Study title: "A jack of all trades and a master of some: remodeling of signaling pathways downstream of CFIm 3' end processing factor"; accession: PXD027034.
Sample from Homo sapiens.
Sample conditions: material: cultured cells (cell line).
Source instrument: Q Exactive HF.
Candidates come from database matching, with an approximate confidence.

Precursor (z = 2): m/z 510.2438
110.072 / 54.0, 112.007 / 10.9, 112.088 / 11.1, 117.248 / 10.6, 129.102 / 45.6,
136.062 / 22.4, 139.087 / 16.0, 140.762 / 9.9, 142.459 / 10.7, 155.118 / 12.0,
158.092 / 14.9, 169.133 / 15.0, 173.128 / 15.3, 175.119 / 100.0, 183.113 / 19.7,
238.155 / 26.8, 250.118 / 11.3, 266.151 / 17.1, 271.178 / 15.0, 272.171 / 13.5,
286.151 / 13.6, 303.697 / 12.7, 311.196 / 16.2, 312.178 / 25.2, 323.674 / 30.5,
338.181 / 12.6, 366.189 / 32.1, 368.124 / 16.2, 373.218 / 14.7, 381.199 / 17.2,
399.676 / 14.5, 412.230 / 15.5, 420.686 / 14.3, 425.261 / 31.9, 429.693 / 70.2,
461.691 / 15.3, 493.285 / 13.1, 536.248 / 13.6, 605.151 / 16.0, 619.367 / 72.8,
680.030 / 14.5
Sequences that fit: no peptide assigned
Precursor neutral mass: 1018.473 Da